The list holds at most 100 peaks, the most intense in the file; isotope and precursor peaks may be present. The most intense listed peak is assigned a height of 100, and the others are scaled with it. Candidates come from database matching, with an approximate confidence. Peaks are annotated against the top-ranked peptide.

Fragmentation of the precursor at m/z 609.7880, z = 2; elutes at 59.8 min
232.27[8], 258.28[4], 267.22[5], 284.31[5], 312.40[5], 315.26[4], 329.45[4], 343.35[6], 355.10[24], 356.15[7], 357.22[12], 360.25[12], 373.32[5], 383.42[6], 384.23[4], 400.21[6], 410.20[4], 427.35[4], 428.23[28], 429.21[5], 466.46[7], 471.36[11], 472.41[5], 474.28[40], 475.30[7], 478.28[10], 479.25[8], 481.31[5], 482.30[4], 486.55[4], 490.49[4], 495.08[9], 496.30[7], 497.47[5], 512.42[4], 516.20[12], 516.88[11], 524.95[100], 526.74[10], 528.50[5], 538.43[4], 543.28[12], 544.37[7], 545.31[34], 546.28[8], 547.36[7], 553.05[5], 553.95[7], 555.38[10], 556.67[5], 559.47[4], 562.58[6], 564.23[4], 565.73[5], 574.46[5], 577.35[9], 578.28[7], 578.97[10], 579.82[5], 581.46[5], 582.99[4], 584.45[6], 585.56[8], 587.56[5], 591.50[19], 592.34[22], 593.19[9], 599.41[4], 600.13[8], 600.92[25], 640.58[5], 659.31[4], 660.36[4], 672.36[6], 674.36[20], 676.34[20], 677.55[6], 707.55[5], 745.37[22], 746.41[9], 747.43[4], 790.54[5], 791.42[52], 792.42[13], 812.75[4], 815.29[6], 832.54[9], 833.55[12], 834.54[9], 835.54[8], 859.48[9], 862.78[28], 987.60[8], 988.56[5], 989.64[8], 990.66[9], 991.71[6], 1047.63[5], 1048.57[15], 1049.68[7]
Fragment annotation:
232.27 y2
360.25 y3
474.28 y4
545.31 y5
676.34 y6
791.42 y7
1048.57 y9
524.95 y9^2
357.22 b3
428.23 b4
543.28 b5
674.36 b6
745.37 b7
859.48 b8
987.60 b9
659.31 y6-NH3
410.20 b4-H2O
400.21 a4
600.92 parent-H2O^2
429.21 b4 iso1
475.30 y4 iso1
546.28 y5 iso1
746.41 b7 iso1
792.42 y7 iso1
988.56 b9 iso1
1049.68 y9 iso1
Interpretation: AVWADMANQGR
Estimated probability: 0.99
Formula: C51H79N17O16S; Monoisotopic mass: 1217.5611 Da; Precursor mass error: +0.3 ppm; Explained intensity: 48%; Precursor neutral mass: 1217.561 Da; Specificity: one end was not made by the enzyme

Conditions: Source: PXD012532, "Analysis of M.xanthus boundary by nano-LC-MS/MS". The biological material was derived from Myxococcus xanthus DK 1622. Colony cells at interaction zone scraped from CTT agar, sonicated in PBS, reduced/alkylated, filter desalted, trypsin in-solution digest, ZipTip C18; nano-LC C18 (Reprosil) 120 min gradient, LTQ Orbitrap Velos Pro, DDA top10 CID. Experimental condition: strain: DK1622; material: colony cells from interaction zone; medium: CTT agar (1.5%); pairing: wild type with wild type (non-boundary); genotype: wild type. Protease used: trypsin. MS2 spectra: CID, acquired on LTQ Orbitrap Velos. MS2 resolution: low (0.5 m/z tolerance).